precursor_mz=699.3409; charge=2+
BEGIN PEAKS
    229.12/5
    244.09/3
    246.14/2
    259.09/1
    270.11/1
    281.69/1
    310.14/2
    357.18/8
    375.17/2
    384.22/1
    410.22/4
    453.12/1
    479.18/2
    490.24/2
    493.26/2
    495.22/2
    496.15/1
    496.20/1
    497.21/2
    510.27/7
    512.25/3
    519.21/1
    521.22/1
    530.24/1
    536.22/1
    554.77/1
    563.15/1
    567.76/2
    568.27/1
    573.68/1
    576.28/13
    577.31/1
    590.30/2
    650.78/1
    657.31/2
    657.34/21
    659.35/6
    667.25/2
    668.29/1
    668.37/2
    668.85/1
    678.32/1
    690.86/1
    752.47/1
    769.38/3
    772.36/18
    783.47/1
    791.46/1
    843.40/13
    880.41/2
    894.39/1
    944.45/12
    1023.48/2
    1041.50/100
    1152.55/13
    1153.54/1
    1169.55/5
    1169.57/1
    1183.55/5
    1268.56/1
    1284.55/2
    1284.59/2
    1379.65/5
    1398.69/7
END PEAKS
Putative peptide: IDQPTADFTYAR 0.99
Modified residues: none
Molecular formula: C62H92N16O21
Calculated monoisotopic mass: 1396.6623 Da
Intensity explained: 67%
Backbone bonds with an ion: 8 of 11
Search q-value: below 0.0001
Protein's organism: Caulobacter vibrioides
Observed mass: 1396.667 Da
Order not fixed by the main ion series: T9-R12
Explained peaks: b2 229.12, int(DQ) 244.09, b3 357.18, y4 510.27, y9-18(2+) 512.25, y10-18(2+) 576.28, y5 657.34, y6 772.36, y7 843.40, y8 944.45, y9-18 1023.48, y9 1041.50, y10 1169.55, y11 1284.59

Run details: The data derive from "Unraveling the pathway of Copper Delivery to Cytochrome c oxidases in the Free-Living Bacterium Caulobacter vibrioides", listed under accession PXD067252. Derived from Caulobacter vibrioides NA1000. Conditions of this sample: strain: NA1000; material: whole cells. The peptides result from digestion with trypsin. Measurements were performed with timsTOF Pro as the instrument.